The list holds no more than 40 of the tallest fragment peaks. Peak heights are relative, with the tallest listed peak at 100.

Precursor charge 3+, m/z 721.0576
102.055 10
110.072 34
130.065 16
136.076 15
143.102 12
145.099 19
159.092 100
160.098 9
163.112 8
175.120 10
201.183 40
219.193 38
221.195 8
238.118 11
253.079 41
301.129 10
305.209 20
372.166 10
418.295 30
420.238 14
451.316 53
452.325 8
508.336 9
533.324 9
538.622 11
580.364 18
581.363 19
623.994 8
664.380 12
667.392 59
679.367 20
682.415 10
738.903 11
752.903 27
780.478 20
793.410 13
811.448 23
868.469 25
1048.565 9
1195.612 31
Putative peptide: [iTRAQ8plex]-LYTEGPTEWLSEK[iTRAQ8plex] 99%
Modified residues: an iTRAQ 8-plex tag on the N-terminus and an iTRAQ 8-plex tag on K13; Theoretical neutral mass: 2160.1564 Da; Error: -2.5 ppm; Share of listed intensity explained: 50%; Cleavages seen: 10 of 12; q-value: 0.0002; Protein: glutathione transferase (C7M84_014704, A0A423SSR8); Location: 52-64; Species: Penaeus vannamei; Neutral mass: 2160.151 Da
Identified fragments:
ion	m/z
E immonium	102.055
Y immonium	136.076
W immonium	159.092
b1	418.295
y1	451.316
y2	580.364
b2	581.363
y3	667.392
b3	682.415
y4	780.478
b4	811.448
b5	868.469
b7-18	1048.565
b8	1195.612

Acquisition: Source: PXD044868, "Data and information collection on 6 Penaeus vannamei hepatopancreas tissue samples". The material is from Penaeus vannamei. Sample details: material: hepatopancreas; treatment: white spot syndrome virus infection; time: 12 h post infection. The proteins underwent trypsin digestion. The instrument in this experiment was Q Exactive HF.